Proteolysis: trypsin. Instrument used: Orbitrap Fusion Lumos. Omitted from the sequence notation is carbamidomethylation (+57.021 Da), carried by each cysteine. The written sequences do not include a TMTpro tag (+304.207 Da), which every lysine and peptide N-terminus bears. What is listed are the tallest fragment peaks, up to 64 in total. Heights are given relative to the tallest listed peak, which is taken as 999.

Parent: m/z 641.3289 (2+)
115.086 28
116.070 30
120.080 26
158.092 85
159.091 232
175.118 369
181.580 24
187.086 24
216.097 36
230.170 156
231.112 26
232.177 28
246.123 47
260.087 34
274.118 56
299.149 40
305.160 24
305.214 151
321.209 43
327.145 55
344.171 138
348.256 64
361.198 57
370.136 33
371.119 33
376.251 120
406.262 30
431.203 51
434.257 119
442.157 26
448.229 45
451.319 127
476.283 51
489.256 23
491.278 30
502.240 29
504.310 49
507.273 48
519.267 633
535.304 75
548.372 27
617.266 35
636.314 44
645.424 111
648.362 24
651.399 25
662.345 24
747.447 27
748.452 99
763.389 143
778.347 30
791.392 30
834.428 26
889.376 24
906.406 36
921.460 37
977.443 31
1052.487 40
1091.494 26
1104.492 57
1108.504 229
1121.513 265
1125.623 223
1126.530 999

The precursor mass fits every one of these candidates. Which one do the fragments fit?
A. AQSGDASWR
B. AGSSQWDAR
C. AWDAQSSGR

Final answer: A, AQSGDASWR.

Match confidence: confident, 99%
Annotation:
* 175.12 = y1
* 361.20 = y2
* 448.23 = y3
* 519.27 = y4
* 778.35 = y7
* 906.41 = y8
* 376.25 = b1
* 504.31 = b2
* 648.36 = b4
* 763.39 = b5
* 834.43 = b6
* 921.46 = b7
* 158.09 = y1-NH3
* 344.17 = y2-NH3
* 431.20 = y3-NH3
* 502.24 = y4-NH3
* 617.27 = y5-NH3
* 889.38 = y8-NH3
* 348.26 = a1
* 260.09 = internal-SGD
* 159.09 = imm(W)
* 305.21 = whole tag